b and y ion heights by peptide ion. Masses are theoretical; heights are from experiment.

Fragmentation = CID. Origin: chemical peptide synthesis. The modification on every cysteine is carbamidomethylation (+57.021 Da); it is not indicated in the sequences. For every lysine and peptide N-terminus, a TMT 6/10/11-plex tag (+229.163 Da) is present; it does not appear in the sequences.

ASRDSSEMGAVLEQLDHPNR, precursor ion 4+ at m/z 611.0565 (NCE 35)
175.119 20 y1
262.140 50 y4++
272.674 20 b3++
289.162 10 y2
293.819 10 y7+++
301.207 20 b1
319.654 30 y5++
330.187 30 b4++
373.703 20 b5++
376.196 170 y6++
386.215 320 y3
388.239 30 b2
407.551 10 y10+++
417.219 20 b6++
431.230 60 y11+++
440.225 40 y7++
450.237 30 y12+++
481.741 110 b7++
493.917 40 y13+++
504.746 140 y8++
523.274 390 y4
536.931 30 y14+++
544.340 60 b3
547.261 90 b8++
561.289 190 y9++
565.942 80 y15+++
575.772 340 b9++
594.953 380 y16+++
633.295 20 y17+++
638.300 210 y5
646.341 30 y11++
659.367 70 b4
660.824 999 b11++
674.852 90 y12++
685.329 110 y18+++
714.340 40 y19+++
717.366 519 b12++
718.355 100 b18+++
740.372 90 y13++
751.385 180 y6
756.369 140 b19+++
781.888 480 b13++
804.894 90 y14++
833.431 30 b6
845.917 350 b14++
848.410 40 y15++
879.443 80 y7
891.926 30 y16++
902.459 40 b15++
959.973 370 b16++
1008.486 50 y8
1221.573 10 b10

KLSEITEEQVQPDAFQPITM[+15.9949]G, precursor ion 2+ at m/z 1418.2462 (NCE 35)
534.259 230 y5
587.428 50 b1
662.318 40 y6
700.512 20 b2
787.544 20 b3
808.469 70 b10++
809.386 10 y7
872.498 130 b11++
880.423 30 y8
916.587 100 b4
978.538 120 b13++
1014.057 70 b14++
1029.671 140 b5
1087.591 100 b15++
1092.503 300 y10
1130.719 60 b6
1151.620 190 b16++
1200.147 20 b17++
1220.562 50 y11
1256.689 150 b18++
1259.761 140 b7
1307.212 60 b19++
1319.630 20 y12
1380.730 40 b20++
1388.804 160 b8
1516.862 240 b9
1615.931 470 b10
1743.989 999 b11
1956.069 150 b13

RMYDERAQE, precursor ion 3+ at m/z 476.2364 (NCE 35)
148.060 20 y1
193.639 51 b1++
259.160 71 b2++
340.691 31 b3++
347.156 20 y3
374.167 41 y6++
386.271 51 b1
398.205 999 b4++
455.699 184 y7++
462.726 163 b5++
503.257 82 y4
517.312 20 b2
521.219 20 y8++
540.777 61 b6++
576.295 173 b7++
632.300 418 y5
640.324 41 b8++
680.375 10 b3
747.327 31 y6
795.402 31 b4